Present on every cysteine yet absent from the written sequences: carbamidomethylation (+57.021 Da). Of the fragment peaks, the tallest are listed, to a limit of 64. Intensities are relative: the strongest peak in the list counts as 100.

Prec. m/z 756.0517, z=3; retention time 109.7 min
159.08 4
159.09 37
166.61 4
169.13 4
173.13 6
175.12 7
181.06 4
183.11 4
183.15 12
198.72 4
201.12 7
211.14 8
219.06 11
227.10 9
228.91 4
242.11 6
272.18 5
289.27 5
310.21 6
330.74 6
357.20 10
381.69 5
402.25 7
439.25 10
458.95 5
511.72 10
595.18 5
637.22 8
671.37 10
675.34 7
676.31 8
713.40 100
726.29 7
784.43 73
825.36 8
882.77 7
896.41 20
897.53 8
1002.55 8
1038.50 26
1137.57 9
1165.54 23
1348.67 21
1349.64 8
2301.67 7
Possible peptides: {"AWHSEDVSLGTWLAPVDVQR": "90%"}
Modifications: none
Error: +6.8 ppm
Intensity explained: 54%
Organism: Mus musculus
Precursor neutral mass: 2265.133 Da
Fragment matches: 159.09 = imm. W | 173.13 = internal-SL-CO | 175.12 = y(1) | 183.11 = internal-SL-H2O | 201.12 = internal-SL | 357.20 = y(6)^2 | 402.25 = y(3) | 676.31 = b(12)-H2O^2 | 713.40 = y(6) | 726.29 = b(6) | 784.43 = y(7) | 825.36 = b(7) | 897.53 = y(8) | 1165.54 = b(11)-H2O

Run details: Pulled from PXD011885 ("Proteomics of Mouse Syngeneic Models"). This sample is of Mus musculus origin. Conditions of this sample: strain: RENCA; tumor type: renal cancer; extract: membrane-enriched fraction. Proteins were cut into peptides with trypsin. Acquisition: HCD on Q Exactive.